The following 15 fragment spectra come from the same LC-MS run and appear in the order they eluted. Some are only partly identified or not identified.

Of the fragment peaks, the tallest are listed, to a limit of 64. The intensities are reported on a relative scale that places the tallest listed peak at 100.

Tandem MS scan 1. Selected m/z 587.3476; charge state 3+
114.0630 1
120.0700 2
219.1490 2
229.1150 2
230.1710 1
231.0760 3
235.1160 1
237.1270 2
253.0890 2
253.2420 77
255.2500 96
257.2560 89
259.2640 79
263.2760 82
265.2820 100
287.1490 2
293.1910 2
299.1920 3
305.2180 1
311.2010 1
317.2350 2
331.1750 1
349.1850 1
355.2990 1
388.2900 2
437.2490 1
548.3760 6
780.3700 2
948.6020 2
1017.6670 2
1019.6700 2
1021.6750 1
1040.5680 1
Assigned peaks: 437.2490 (a1); 548.3760 (y2); 780.3700 (b4)
Sequence: (+304.21)-C(+57.02)NNSK(+304.21)PK(+304.21)
Match confidence: 90%
Lower-ranked matches: none
Chemical formula: C57[13C]21H133N15[15N]6O21S
Precursor error: -1.3 ppm

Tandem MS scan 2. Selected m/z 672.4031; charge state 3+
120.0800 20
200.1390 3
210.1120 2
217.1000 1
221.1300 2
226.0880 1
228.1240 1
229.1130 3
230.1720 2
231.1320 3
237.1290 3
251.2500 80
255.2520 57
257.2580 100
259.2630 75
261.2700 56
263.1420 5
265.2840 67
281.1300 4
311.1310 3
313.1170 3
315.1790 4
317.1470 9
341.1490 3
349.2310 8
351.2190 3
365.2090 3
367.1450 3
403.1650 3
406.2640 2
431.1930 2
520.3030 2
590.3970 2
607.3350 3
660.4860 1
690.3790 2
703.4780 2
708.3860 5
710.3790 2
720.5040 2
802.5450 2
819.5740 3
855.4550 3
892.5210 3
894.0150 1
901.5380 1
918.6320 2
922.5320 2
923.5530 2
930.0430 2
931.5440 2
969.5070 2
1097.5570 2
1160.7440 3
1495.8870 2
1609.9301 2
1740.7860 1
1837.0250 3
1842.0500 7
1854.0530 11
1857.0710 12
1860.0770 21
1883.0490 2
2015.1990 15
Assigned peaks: 120.0800 (imm. F); 406.2640 (b1); 520.3030 (b2); 590.3970 (y2-NH3); 607.3350 (b3); 690.3790 (b4-H2O); 703.4780 (y3-NH3); 708.3860 (b4); 720.5040 (y3); 802.5450 (y4-NH3); 819.5740 (y4); 855.4550 (b5); 918.6320 (y5); 969.5070 (b6); 1097.5570 (b7); 1160.7440 (y7); 1495.8870 (y10); 1609.9301 (y11); 2015.1990 (precursor)
Sequence: (+304.21)-TNSTFNQVVLK(+304.21)R
Match confidence: 90%
Lower-ranked matches: none
Chemical formula: C77[13C]14H153N21[15N]4O25
Precursor error: +2.7 ppm

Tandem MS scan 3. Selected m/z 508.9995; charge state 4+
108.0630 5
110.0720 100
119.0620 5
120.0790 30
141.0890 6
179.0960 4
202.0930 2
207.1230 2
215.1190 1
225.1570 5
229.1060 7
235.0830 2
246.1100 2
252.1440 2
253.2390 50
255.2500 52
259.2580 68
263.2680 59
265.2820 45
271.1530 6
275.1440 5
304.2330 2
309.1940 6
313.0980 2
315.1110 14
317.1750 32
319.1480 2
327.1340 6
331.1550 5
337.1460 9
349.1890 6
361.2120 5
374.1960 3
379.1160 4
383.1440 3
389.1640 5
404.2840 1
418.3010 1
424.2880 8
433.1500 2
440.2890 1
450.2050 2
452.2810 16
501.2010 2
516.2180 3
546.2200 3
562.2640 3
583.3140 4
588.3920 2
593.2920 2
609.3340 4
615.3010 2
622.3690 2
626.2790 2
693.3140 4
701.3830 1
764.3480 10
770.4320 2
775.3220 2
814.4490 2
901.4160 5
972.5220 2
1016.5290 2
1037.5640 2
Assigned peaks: 110.0720 (imm. H); 120.0790 (imm. F); 389.1640 (int(NHH)); 424.2880 (a1); 452.2810 (b1); 562.2640 (y4); 583.3140 (b2); 693.3140 (y5); 764.3480 (y6); 901.4160 (y7)
Sequence: (+304.21)-FMNLANHHAMWNSR
Match confidence: 90%
Lower-ranked matches: none
Chemical formula: C83[13C]7H134N26[15N]2O22S2
Precursor error: -7.6 ppm
From protein: Proteasome adapter and scaffold protein ECM29 (Ecpas, A0A9J7JAL6)

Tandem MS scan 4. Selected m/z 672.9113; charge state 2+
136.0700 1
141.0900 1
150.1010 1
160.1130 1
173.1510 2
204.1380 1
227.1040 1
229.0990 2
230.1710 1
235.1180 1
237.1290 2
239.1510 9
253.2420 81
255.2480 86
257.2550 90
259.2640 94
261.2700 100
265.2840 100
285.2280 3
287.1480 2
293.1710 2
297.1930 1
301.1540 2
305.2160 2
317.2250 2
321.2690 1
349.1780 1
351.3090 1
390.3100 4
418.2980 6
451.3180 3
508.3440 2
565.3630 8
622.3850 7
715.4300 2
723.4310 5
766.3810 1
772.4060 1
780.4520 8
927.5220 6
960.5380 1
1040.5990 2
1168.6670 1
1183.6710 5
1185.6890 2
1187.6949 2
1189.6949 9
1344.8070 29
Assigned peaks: 418.2980 (b1); 451.3180 (y1); 508.3440 (y2); 565.3630 (b2); 622.3850 (b3); 723.4310 (b4); 780.4520 (b5); 927.5220 (y7); 1344.8070 (precursor)
Sequence: (+304.21)-LFGTGGGK(+304.21)
Match confidence: 90%
Lower-ranked matches: none
Chemical formula: C49[13C]14H103N11[15N]4O16
Precursor error: +1.6 ppm
From protein: Charged multivesicular body protein 4B (Chmp4b, A0A3L7HDT3)

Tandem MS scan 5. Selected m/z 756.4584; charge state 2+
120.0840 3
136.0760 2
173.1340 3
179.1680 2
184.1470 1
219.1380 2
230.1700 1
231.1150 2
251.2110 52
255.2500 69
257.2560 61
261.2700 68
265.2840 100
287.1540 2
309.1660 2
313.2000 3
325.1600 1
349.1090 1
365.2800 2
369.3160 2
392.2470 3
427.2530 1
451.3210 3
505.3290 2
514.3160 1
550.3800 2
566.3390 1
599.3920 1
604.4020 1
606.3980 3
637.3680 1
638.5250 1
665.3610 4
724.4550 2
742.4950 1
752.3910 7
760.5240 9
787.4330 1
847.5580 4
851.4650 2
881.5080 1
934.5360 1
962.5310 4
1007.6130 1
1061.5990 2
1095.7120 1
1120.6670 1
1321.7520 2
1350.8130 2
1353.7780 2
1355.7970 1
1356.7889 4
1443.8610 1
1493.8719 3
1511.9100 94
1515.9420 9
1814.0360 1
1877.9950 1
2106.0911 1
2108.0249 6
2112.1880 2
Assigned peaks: 392.2470 (b1); 451.3210 (y1); 505.3290 (b2); 637.3680 (a3); 665.3610 (b3); 752.3910 (b4); 760.5240 (y4); 847.5580 (y5); 934.5360 (a6); 962.5310 (b6); 1061.5990 (b7); 1120.6670 (y7); 1511.9100 (precursor)
Sequence: (+304.21)-SIC(+57.02)SPLVK(+304.21)
Match confidence: 90%
Lower-ranked matches: none
Chemical formula: C55[13C]14H120N12[15N]4O18S
Precursor error: -1.0 ppm

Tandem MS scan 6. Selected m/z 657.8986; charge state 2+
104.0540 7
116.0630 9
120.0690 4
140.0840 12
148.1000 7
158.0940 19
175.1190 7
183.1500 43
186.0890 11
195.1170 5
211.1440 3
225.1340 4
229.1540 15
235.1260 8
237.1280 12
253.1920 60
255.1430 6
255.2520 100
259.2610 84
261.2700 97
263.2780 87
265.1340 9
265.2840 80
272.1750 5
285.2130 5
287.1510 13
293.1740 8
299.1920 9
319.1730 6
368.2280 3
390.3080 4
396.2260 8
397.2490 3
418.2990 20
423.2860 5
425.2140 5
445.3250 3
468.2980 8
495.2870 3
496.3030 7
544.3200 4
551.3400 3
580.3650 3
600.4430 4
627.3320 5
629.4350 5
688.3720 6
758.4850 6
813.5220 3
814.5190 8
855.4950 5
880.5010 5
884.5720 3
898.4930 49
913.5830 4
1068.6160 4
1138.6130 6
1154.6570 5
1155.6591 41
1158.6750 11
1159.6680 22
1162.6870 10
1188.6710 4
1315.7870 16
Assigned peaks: 104.0540 (imm. M); 158.0940 (y1-NH3); 175.1190 (y1); 255.1430 (y2-NH3); 272.1750 (y2); 390.3080 (a1); 418.2990 (b1); 600.4430 (a3); 813.5220 (b6)
Sequence: (+304.21)-LPLAGGVMPR
Match confidence: 90%
Lower-ranked matches: none
Chemical formula: C53[13C]7H104N14[15N]2O14S
Precursor error: +0.9 ppm
From protein: Galectin (Lgals3, A0A8C2MX39)

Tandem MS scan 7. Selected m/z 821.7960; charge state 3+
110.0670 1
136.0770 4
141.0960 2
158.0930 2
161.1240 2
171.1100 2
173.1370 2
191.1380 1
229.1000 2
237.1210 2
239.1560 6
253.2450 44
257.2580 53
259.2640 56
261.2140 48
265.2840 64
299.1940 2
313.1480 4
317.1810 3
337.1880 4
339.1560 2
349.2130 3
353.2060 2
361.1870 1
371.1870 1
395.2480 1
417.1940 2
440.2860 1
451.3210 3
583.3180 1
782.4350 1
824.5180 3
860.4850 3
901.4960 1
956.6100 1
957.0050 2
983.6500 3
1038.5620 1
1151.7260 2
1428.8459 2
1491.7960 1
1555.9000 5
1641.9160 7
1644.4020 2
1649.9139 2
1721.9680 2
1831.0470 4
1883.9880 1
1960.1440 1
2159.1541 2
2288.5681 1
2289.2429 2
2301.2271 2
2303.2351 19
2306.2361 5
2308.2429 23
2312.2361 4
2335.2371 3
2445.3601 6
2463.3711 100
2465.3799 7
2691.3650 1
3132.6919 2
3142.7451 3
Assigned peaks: 136.0770 (imm. Y); 158.0930 (y1-NH3); 957.0050 (y13(2+)); 983.6500 (b3); 1151.7260 (b5); 1555.9000 (b8); 1960.1440 (b11); 2289.2429 (b14)
Sequence: (+304.21)-FVK(+304.21)PAFEQYIQPTMR
Match confidence: 90%
Lower-ranked matches: none
Chemical formula: C103[13C]14H181N23[15N]4O28S
Precursor error: +0.8 ppm

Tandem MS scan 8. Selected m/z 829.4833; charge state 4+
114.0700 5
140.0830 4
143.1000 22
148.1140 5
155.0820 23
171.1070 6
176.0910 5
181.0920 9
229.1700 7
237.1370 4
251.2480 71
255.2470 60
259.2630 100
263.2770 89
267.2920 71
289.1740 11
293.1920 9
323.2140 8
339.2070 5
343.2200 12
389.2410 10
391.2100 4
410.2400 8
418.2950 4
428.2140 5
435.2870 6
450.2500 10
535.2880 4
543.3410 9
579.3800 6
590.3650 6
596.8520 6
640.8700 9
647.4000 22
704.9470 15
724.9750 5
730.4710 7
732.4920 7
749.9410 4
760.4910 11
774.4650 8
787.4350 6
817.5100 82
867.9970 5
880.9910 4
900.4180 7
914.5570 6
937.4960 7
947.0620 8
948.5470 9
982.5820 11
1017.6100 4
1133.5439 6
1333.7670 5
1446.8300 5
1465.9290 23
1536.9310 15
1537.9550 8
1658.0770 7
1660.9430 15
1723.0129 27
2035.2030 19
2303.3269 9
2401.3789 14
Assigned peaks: 418.2950 (b1); 535.2880 (int(PPPTAA)); 543.3410 (y7(2+)); 647.4000 (b4); 704.9470 (y10(2+)); 732.4920 (a5); 760.4910 (b5); 817.5100 (b6); 914.5570 (b7); 947.0620 (y16(2+)); 982.5820 (y17(2+)); 1333.7670 (b12-H2O); 1465.9290 (y11); 1536.9310 (y12); 1723.0129 (y14); 2035.2030 (y18); 2401.3789 (y22)
Sequence: (+304.21)-LTAGLGPPPTAAAGLDAAGPLLPGRPQVK(+304.21)
Match confidence: 90%
Lower-ranked matches: none
Chemical formula: C138[13C]14H254N36[15N]4O41
Precursor error: -10.0 ppm
From protein: Carboxypeptidase D (A0A8C2QK35)

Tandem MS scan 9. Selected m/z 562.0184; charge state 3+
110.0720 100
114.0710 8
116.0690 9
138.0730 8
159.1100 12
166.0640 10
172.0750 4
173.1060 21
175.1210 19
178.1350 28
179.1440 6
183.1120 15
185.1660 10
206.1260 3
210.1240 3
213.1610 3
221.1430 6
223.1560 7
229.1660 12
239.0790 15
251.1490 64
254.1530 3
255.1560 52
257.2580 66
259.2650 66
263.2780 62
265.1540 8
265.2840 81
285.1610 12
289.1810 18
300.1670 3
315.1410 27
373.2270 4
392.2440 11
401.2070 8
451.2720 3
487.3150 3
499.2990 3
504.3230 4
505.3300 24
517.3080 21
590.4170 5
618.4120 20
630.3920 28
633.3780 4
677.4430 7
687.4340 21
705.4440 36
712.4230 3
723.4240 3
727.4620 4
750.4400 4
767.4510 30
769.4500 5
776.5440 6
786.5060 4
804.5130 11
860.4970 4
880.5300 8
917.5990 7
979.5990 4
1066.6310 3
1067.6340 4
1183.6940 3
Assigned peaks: 110.0720 (imm. H); 175.1210 (y1); 300.1670 (y3-NH3); 392.2440 (b1); 487.3150 (b2-H2O); 499.2990 (y5-H2O); 505.3300 (b2); 517.3080 (y5); 590.4170 (a3); 618.4120 (b3); 630.3920 (y6); 687.4340 (b4-H2O); 705.4440 (b4); 767.4510 (y7); 786.5060 (b5-H2O); 804.5130 (b5); 880.5300 (y8); 917.5990 (b6); 979.5990 (y9); 1066.6310 (y10); 1067.6340 (y10 iso1)
Sequence: (+304.21)-SIISVIHLVTAAR
Match confidence: 99%
Lower-ranked matches: none
Chemical formula: C70[13C]7H135N19[15N]2O20
Precursor error: -2.0 ppm
From protein: CDP-diacylglycerol--inositol 3-phosphatidyltransferase (Cdipt, G3I4I8)

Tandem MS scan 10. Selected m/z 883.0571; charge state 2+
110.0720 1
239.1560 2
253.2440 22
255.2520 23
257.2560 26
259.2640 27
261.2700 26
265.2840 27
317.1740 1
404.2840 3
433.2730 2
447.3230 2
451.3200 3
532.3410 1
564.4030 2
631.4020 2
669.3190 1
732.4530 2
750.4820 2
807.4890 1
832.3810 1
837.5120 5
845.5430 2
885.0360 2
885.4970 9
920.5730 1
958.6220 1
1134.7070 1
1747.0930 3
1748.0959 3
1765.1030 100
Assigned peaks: 433.2730 (b1); 451.3200 (y1); 532.3410 (b2); 564.4030 (y2); 732.4530 (b4); 807.4890 (y4); 845.5430 (b5); 920.5730 (y5); 958.6220 (b6); 1134.7070 (y7); 1765.1030 (precursor)
Sequence: (+304.21)-QVVTLLNELK(+304.21)
Match confidence: 90%
Lower-ranked matches: none
Chemical formula: C68[13C]14H143N15[15N]4O22
Precursor error: -0.5 ppm

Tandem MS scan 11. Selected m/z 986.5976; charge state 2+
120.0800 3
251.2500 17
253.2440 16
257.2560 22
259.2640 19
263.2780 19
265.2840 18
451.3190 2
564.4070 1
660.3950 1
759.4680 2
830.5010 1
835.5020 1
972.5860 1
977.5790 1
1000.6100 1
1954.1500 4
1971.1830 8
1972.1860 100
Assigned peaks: 120.0800 (imm. F); 451.3190 (y1); 564.4070 (y2); 660.3950 (b3); 759.4680 (b4); 830.5010 (b5); 972.5860 (y5); 977.5790 (precursor-H2O(2+)); 1000.6100 (b7); 1972.1860 (precursor)
Sequence: (+304.21)-QQVVAGINFFIK(+304.21)
Match confidence: 90%
Lower-ranked matches: none
Chemical formula: C81[13C]14H152N18[15N]4O22
Precursor error: +0.2 ppm
From protein: Cystatin-B (Cstb, G3IKQ6)

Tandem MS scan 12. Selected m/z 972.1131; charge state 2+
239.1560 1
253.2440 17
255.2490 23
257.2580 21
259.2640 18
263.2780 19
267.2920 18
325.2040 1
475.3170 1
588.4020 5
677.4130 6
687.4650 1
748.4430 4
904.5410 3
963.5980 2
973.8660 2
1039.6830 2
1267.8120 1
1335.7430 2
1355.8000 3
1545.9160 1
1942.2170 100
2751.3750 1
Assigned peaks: 475.3170 (b2); 588.4020 (b3); 677.4130 (y3); 748.4430 (y4); 904.5410 (y6); 963.5980 (precursor-NH3(2+)); 1039.6830 (b7); 1355.8000 (y10)
Sequence: (+304.21)-GLIPQLIGVAPEK(+304.21)
Match confidence: 55%
Lower-ranked matches: (+304.21)-GLLPQLLGVAPEK(+304.21) 30%
I/L variants: identical fragment masses.

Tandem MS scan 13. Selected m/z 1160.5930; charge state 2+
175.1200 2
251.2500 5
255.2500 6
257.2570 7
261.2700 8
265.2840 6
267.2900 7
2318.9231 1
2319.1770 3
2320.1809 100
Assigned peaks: 175.1200 (y1); 2320.1809 (precursor)
Sequence: (+304.21)-LFGDSC(+57.02)PVTLSSFLTSER
Match confidence: 60%
Lower-ranked matches: none

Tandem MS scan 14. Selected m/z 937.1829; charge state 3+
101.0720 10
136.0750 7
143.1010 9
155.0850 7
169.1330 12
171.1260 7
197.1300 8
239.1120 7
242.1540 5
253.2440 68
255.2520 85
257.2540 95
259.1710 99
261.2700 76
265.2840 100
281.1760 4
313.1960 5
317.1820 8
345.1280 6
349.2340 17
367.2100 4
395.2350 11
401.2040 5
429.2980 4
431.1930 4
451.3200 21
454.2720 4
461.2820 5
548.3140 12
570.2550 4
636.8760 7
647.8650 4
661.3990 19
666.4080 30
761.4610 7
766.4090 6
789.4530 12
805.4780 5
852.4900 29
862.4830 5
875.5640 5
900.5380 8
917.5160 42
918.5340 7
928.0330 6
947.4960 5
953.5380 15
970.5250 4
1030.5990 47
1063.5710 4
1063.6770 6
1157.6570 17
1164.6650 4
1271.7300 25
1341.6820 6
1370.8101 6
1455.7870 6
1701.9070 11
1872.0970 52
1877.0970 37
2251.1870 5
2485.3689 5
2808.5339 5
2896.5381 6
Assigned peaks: 101.0720 (imm. Q); 451.3200 (y1); 548.3140 (b2); 661.3990 (b3); 666.4080 (y3); 761.4610 (a4); 789.4530 (b4); 852.4900 (y4); 917.5160 (b5); 953.5380 (y5); 1030.5990 (b6); 1370.8101 (b9)
Sequence: (+304.21)-WGLQQIQLVVDGSQTWSQK(+304.21)
Match confidence: 99%
Lower-ranked matches: none
Chemical formula: C115[13C]14H203N29[15N]4O36
Precursor error: -5.4 ppm

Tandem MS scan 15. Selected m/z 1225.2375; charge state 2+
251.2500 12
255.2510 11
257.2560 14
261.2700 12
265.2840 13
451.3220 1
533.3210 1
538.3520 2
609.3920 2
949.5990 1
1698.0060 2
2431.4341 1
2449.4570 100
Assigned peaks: 451.3220 (y1); 533.3210 (b2); 538.3520 (y2); 609.3920 (y3); 949.5990 (y6); 2449.4570 (precursor)
Sequence: (+304.21)-VEPAVSSIVNSIQVLASK(+304.21)
Match confidence: 90%
Lower-ranked matches: none
Chemical formula: C97[13C]14H191N23[15N]4O33
Precursor error: +6.4 ppm

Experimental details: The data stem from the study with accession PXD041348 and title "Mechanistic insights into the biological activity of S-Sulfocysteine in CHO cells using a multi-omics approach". Organism of origin: Cricetulus griseus. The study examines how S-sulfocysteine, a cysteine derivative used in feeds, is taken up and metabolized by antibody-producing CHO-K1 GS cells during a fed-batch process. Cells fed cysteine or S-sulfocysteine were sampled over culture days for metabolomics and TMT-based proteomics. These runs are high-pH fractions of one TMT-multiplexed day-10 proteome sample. Sample conditions: run type: fraction series; strain: CHO-K1 GS; material: cells; extract: tryptic peptides, high pH reversed-phase fraction; fraction: fraction 4. Digested with trypsin. Instrument for these spectra: timsTOF Pro.